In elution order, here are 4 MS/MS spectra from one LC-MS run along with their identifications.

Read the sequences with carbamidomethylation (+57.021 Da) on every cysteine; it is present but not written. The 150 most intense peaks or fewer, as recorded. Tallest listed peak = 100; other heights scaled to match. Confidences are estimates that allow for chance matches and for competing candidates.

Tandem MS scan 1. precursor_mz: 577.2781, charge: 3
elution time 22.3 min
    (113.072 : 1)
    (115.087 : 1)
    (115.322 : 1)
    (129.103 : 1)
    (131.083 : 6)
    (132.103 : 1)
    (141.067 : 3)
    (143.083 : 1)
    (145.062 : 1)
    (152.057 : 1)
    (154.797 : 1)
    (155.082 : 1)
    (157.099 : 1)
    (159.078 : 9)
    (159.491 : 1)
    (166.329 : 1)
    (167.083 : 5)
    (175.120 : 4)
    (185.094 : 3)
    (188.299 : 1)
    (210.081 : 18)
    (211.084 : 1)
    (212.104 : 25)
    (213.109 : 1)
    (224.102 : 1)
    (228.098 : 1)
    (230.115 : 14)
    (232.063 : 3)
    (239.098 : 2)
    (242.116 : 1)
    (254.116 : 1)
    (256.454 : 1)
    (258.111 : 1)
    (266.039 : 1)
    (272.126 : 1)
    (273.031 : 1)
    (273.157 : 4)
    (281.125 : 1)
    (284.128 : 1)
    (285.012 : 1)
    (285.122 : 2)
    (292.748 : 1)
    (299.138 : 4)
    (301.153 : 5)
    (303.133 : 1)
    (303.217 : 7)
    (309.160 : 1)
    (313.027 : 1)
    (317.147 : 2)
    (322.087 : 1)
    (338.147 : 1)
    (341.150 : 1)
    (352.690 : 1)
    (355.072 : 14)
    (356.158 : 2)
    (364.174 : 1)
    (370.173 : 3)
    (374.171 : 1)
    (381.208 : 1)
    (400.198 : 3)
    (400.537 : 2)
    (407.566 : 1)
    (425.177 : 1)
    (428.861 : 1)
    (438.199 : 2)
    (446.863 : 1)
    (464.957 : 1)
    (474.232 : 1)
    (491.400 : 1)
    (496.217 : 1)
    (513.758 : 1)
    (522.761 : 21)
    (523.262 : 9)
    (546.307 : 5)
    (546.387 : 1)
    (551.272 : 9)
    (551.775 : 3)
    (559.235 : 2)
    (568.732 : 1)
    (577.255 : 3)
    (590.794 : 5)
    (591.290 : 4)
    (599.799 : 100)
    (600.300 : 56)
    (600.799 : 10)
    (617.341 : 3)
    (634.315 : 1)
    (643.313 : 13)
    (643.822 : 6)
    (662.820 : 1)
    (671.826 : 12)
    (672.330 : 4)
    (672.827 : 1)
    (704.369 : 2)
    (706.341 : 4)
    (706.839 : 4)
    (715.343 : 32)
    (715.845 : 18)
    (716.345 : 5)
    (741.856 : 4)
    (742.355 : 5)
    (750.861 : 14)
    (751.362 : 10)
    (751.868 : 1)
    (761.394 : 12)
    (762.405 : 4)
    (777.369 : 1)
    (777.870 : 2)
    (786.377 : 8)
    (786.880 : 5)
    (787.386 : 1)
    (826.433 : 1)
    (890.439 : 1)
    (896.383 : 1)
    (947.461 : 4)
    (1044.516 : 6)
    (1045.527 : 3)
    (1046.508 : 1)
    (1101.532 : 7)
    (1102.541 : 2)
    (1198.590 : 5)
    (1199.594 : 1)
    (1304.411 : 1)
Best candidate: ASAASGSPGPGEGSAGGEKR
Reliability: secure
Molecular formula: C68H112N24O29; Order taken from the database: A1-S2, G16-E18
Labelled peaks:
599.799 y13^2
600.300 y13^2+i
715.343 y16^2
212.104 b3-H2O
522.761 y11^2
715.845 y16^2+i
750.861 y17^2
230.115 b3
643.313 y14^2
671.826 y15^2
761.394 y8
600.799 y13^2+2i
751.362 y17^2+i
523.262 y11^2+i
159.078 b2
551.272 y12^2
786.377 y18^2
303.217 y2
1101.532 y12
1044.516 y11
131.083 a2
546.307 y5
786.880 y18^2+i
1198.590 y13
590.794 y13-H2O^2
716.345 y16^2+2i
301.153 b4
742.355 y17-H2O^2+i
167.083 internal-SP-H2O
672.330 y15^2+i
741.856 y17-H2O^2
175.120 y1
706.341 y16-H2O^2
299.138 internal-GSPG
706.839 y16-H2O^2+i
947.461 y10
273.157 a4
762.405 y8+i
1045.527 y11+i
551.775 y12^2+i
141.067 b2-H2O
185.094 internal-SP
617.341 y6
370.173 b5-H2O
777.870 y18-NH3^2
1102.541 y12+i
704.369 y7
317.147 internal-SAAS
438.199 internal-PGPGE
890.439 y9
1199.594 y13+i
662.820 y15-H2O^2
143.083 internal-AA
284.128 internal-PGE
115.087 internal-AA-CO
513.758 y11-H2O^2
787.386 y18^2+2i
672.827 y15^2+2i
751.868 y17^2+2i
777.369 y18-H2O^2
634.315 y14-H2O^2
155.082 internal-PG
309.160 internal-PGPG
303.133 internal-ASGS
352.690 y7^2
145.062 internal-SG
213.109 b3-H2O+i
474.232 y10^2
341.150 internal-GPGE
242.116 internal-GSP
157.099 internal-SP-CO

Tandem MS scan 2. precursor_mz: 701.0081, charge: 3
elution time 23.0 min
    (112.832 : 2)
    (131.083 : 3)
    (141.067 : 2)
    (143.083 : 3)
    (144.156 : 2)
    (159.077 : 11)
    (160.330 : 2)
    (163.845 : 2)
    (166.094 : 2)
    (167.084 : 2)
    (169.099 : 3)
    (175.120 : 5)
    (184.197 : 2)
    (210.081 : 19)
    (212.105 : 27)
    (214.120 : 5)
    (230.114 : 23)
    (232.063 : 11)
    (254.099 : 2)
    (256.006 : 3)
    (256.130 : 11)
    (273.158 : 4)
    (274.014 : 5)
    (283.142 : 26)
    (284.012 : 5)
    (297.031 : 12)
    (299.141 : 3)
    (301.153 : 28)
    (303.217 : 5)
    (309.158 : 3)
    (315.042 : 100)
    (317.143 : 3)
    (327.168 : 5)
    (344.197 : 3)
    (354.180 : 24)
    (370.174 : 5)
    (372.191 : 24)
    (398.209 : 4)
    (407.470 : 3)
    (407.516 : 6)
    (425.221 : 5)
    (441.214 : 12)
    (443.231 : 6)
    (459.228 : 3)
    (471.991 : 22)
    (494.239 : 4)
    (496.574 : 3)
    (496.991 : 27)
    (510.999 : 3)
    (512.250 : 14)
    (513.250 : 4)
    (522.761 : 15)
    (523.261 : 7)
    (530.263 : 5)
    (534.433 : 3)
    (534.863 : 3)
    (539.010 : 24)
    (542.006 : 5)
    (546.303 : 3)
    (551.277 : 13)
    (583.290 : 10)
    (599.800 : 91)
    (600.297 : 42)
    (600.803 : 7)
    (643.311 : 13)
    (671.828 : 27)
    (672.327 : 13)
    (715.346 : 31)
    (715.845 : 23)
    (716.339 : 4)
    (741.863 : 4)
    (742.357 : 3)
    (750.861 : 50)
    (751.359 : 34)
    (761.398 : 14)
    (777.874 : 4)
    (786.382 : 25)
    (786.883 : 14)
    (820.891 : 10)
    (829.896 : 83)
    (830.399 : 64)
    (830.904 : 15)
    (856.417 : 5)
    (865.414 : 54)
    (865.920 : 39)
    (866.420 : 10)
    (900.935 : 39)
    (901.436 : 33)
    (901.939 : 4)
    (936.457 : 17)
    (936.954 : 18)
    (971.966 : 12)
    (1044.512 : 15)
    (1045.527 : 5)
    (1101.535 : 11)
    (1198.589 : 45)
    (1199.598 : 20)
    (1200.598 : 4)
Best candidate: ASAAAASAASGSPGPGEGSAGGEKR
Reliability: secure
Molecular formula: C83H137N29O35; Order taken from the database: A1-S2, P15-E17, G18-A20, G21-E23
Labelled peaks:
599.800 y13^2
829.896 y19^2
830.399 y19^2+i
865.414 y20^2
750.861 y17^2
1198.589 y13
600.297 y13^2+i
900.935 y21^2
865.920 y20^2+i
751.359 y17^2+i
901.436 y21^2+i
715.346 y16^2
301.153 b4
212.105 b3-H2O
671.828 y15^2
283.142 b4-H2O
786.382 y18^2
372.191 b5
354.180 b5-H2O
230.114 b3
715.845 y16^2+i
1199.598 y13+i
936.954 y22^2+i
936.457 y22^2
1044.512 y11
522.761 y11^2
830.904 y19^2+2i
786.883 y18^2+i
512.250 b7-H2O
761.398 y8
672.327 y15^2+i
643.311 y14^2
551.277 y12^2
971.966 y23^2
1101.535 y12
159.077 b2
820.891 y19-H2O^2
866.420 y20^2+2i
583.290 b8-H2O
523.261 y11^2+i
600.803 y13^2+2i
443.231 b6
856.417 y20-H2O^2
175.120 y1
303.217 y2
425.221 b6-H2O
214.120 internal-AAA
530.263 b7
901.939 y21^2+2i
513.250 b7-H2O+i
1200.598 y13+2i
777.874 y18-NH3^2
741.863 y17-H2O^2
273.158 a4
546.303 y5
344.197 a5
131.083 a2
309.158 internal-PGPG
143.083 internal-AA
141.067 b2-H2O

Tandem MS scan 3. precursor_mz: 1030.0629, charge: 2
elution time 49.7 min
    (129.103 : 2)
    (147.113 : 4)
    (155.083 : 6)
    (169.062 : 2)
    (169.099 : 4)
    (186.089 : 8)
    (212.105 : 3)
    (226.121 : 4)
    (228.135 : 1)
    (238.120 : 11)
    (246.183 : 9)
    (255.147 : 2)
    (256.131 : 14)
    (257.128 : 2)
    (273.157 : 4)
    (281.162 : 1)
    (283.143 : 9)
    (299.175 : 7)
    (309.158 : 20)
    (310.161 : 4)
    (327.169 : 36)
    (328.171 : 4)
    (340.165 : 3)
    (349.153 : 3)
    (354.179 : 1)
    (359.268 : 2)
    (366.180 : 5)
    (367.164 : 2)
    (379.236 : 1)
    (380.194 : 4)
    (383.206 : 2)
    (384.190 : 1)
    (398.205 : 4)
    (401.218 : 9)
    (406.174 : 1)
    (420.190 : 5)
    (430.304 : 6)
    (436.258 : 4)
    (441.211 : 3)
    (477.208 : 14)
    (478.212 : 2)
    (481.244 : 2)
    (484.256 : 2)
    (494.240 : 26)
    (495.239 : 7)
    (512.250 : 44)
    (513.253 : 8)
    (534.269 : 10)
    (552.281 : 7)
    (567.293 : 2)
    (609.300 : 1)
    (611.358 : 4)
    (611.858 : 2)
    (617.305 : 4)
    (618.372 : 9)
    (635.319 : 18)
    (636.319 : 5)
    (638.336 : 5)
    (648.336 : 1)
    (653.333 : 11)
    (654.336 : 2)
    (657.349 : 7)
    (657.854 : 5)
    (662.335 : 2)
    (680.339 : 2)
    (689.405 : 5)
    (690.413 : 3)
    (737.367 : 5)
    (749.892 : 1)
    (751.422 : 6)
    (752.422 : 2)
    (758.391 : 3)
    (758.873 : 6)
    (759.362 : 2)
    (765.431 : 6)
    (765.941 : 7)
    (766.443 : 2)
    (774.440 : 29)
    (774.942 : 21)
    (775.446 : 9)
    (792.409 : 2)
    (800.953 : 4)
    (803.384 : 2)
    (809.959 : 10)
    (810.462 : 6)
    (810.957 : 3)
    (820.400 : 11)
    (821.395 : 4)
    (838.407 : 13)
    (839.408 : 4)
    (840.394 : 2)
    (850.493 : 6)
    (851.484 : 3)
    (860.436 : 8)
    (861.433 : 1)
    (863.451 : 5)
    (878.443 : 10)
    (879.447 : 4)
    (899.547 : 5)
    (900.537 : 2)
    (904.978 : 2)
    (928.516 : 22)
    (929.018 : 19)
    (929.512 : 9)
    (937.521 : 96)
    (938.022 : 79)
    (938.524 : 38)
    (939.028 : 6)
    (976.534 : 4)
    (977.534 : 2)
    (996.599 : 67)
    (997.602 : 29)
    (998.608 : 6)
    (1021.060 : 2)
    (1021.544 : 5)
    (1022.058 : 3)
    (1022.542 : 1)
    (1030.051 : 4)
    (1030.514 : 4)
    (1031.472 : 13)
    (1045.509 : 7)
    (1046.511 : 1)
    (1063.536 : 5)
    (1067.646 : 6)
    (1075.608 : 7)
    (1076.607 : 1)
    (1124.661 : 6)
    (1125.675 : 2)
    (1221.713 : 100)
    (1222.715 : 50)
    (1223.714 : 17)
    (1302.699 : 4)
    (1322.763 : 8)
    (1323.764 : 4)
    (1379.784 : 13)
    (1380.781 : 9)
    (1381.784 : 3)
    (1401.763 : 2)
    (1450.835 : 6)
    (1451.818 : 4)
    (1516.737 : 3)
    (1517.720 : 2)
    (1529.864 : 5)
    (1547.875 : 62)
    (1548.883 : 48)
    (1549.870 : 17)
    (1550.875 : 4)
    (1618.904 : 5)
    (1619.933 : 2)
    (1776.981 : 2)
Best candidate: GQPGTAPAGTPGAPPLAGMAIVK
Reliability: secure
Molecular formula: C91H151N25O27S; Order taken from the database: G1-Q2, P15-L16, G18-M19
Labelled peaks:
1221.713 y13
937.521 y21^2
938.022 y21^2+i
996.599 y10
1547.875 y17
1222.715 y13+i
1548.883 y17+i
512.250 b6
938.524 y21^2+2i
327.169 internal-PGTA
997.602 y10+i
774.440 y17^2
494.240 b6-H2O
928.516 y21-H2O^2
774.942 y17^2+i
929.018 y21-H2O^2+i
1223.714 y13+2i
256.131 internal-PGT
1379.784 y15
838.407 b10
238.120 internal-PGT-H2O
820.400 b10-H2O
809.959 y18^2
618.372 y6
283.143 b3
929.512 y21-H2O^2+2i
775.446 y17^2+2i
246.183 y2
1380.781 y15+i
1322.763 y14
513.253 b6+i
186.089 b2
495.239 b6-H2O+i
1045.509 b13-H2O
939.028 y21^2+3i
998.608 y10+2i
810.462 y18^2+i
155.083 internal-PG
1124.661 y12
1067.646 y11
430.304 y4
1450.835 y16
765.431 y17-H2O^2
1618.904 y18
1063.536 b13
1021.544 precursor-NH3^2
1529.864 y17-H2O
737.367 b9
899.547 y9
689.405 y7
147.113 y1
1323.764 y14+i
226.121 internal-QP
169.099 internal-AP
436.258 internal-PPLAG
611.358 y13^2
800.953 y18-H2O^2
839.408 b10+i
328.171 internal-PGTA+i
340.165 b4
441.211 b5
851.484 y19-H2O^2
1381.784 y15+2i
810.957 y18^2+2i
690.413 y7+i
484.256 a6
359.268 y3
662.335 b8-H2O
1021.060 precursor-H2O^2
680.339 b8
129.103 y1-H2O
481.244 internal-PAGTPG
169.062 b2-NH3
611.858 y13^2+i
1776.981 y20
255.147 a3
1046.511 b13-H2O+i
379.236 internal-APPL
609.300 b7
384.190 internal-QPGT

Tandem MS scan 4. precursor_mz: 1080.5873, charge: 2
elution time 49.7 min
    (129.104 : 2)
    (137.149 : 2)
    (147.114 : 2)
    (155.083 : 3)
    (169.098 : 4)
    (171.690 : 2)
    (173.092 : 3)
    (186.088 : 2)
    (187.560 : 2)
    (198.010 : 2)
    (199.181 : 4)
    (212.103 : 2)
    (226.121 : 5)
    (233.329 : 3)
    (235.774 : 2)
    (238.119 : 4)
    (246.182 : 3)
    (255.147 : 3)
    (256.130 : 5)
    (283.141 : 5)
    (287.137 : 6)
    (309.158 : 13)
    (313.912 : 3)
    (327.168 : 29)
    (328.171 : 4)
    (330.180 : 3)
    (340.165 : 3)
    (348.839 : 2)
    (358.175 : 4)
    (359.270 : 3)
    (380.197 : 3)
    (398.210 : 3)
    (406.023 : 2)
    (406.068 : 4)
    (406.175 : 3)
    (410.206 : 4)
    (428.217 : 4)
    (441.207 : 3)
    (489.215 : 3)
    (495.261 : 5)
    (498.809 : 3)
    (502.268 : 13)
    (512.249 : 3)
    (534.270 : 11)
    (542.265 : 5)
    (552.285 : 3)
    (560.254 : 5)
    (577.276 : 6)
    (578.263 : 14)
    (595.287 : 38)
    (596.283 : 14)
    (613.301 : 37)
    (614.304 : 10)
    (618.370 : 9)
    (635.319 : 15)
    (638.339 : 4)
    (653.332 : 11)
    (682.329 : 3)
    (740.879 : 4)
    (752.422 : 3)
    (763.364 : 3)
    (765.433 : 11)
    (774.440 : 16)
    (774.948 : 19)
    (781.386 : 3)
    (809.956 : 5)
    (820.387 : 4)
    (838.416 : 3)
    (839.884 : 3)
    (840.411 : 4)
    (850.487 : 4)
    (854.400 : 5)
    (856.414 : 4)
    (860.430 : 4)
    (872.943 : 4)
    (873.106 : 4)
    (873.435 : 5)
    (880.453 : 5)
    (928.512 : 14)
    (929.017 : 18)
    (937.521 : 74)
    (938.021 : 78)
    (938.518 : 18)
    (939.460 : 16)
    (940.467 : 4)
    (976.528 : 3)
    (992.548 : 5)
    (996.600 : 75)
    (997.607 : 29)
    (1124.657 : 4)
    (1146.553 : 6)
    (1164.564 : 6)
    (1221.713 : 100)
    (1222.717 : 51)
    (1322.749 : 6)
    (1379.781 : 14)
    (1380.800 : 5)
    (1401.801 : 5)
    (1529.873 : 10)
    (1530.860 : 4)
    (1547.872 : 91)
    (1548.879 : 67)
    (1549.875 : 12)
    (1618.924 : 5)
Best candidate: TGQPGTAPAGTPGAPPLAGMAIVK
Reliability: secure
Molecular formula: C95H158N26O29S; Order taken from the database: T1-Q3, P4-G5, P8-A9, G13-A14, P15-A18, G19-A21
Labelled peaks:
1221.713 y13
1547.872 y17
938.021 y21^2+i
996.600 y10
937.521 y21^2
1548.879 y17+i
1222.717 y13+i
595.287 b7-H2O
613.301 b7
327.168 internal-PGTA
997.607 y10+i
774.948 y17^2+i
938.518 y21^2+2i
929.017 y21-NH3^2
774.440 y17^2
939.460 b11
1379.781 y15
596.283 b7-NH3
928.512 y21-H2O^2
1549.875 y17+2i
765.433 y17-H2O^2
1529.873 y17-H2O
614.304 b7+i
618.370 y6
1146.553 b14-H2O
1322.749 y14
287.137 b3
1164.564 b14
542.265 b6
809.956 y18^2
283.141 internal-GQP
992.548 y22-H2O^2
495.261 internal-PGTAPA
226.121 internal-QP
1618.924 y18
256.130 internal-PGT
940.467 b11+i
328.171 internal-PGTA+i
1124.657 y12
820.387 b10-H2O
169.098 internal-AP
238.119 internal-PGT-H2O
155.083 internal-PG
838.416 b10
781.386 b9
359.270 y3
763.364 b9-H2O
246.182 y2
441.207 b5
340.165 internal-GQPG
173.092 internal-TA
147.114 y1
186.088 internal-GQ
129.104 y1-H2O

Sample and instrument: The biological material was derived from Homo sapiens. Spectra were acquired by HCD fragmentation.